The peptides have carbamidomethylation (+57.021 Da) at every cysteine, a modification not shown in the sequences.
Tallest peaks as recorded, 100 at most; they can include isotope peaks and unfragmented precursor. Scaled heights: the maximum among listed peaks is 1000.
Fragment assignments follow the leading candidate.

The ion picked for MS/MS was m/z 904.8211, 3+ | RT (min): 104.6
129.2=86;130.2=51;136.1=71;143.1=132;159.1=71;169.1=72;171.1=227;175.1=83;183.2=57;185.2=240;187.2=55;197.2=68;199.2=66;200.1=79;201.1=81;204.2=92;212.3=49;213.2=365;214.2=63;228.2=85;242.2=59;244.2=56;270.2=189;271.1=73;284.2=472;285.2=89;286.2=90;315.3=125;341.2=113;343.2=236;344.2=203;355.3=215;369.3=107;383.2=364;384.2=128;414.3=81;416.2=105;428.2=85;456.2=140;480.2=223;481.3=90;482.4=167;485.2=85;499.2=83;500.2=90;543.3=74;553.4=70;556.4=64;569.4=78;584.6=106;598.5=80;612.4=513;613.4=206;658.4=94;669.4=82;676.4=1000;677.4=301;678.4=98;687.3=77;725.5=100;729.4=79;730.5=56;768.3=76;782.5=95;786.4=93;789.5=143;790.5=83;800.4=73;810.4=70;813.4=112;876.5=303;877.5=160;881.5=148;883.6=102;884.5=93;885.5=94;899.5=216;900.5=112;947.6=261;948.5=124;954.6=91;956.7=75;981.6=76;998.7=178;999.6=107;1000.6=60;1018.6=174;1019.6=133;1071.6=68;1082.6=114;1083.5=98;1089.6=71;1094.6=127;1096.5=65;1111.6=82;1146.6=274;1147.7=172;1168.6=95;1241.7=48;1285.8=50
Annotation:
204.2: y2+
480.2: y4+
676.4: y6+
789.5: y7+
876.5: y8+
947.6: y9+
1018.6: y10+
1089.6: y11+
1146.6: y12+
213.2: b2+
284.2: b3+
383.2: b4+
482.4: b5+
569.4: b6+
899.5: b10+
998.7: b11+
1168.6: b13+
883.6: b20++
129.2: y1-H2O+
187.2: y2-NH3+
1071.6: y11-H2O+
810.4: b9-H2O+
881.5: b10-H2O+
185.2: a2+
355.3: a4+
384.2: b4+ isotope
481.3: y4+ isotope
677.4: y6+ isotope
790.5: y7+ isotope
877.5: y8+ isotope
900.5: b10+ isotope
948.5: y9+ isotope
999.6: b11+ isotope
1019.6: y10+ isotope
1147.7: y12+ isotope
Plausible peptides:
1. LVAVVSDGSAVLGLGDIGAAASLPVM(+15.99)EGK (very strong)
Mods: oxidation on M26
Elemental formula: C118H202N30O40S
Calculated monoisotopic mass: 2711.4415 Da
Error: -0.0 ppm
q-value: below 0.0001
Precursor neutral mass: 2711.441 Da
Order not fixed by the main ion series: L1-V2, D7-A10, L12-G13, L14-I17, P24-V25, M26-E27, G28-K29

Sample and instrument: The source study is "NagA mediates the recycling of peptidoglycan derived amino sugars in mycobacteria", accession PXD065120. Organism: Mycolicibacterium smegmatis. The sample: material: whole cells; medium: Middlebrook 7H9; time: mid-exponential phase (OD600 0.8); genotype: wild type. Peptides were generated by digestion with trypsin. The experiment used Orbitrap Fusion as its mass spectrometer. The fragment scans are low resolution (about ±0.5 m/z).